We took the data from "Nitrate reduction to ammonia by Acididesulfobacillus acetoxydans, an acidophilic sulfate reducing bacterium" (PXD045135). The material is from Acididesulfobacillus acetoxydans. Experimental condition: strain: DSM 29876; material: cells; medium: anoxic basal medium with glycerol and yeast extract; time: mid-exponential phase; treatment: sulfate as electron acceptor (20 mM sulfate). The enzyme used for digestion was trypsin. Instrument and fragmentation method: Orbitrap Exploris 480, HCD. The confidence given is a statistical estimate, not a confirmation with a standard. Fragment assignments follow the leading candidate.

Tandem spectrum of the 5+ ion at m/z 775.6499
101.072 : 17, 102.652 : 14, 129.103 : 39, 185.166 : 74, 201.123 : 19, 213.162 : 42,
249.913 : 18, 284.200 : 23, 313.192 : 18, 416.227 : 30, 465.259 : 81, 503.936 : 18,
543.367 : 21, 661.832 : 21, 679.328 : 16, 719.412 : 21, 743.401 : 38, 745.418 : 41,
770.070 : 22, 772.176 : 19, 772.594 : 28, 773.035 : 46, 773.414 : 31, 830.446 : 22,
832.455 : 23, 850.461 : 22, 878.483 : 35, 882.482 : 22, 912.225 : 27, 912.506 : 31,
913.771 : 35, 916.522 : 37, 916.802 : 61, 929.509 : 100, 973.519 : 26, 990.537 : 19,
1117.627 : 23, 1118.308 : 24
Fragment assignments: {"543.367": "y5", "745.418": "y7", "832.455": "y8", "929.509": "y9", "465.259": "y9++", "213.162": "b2", "284.200": "b3", "185.166": "a2", "101.072": "Q immonium"}
Likeliest peptide: VLAIQPWDKTTLPSIEKAILKSDLGLNPSSDGVVIR (confidence 60%)
Neutral mass: 3873.213 Da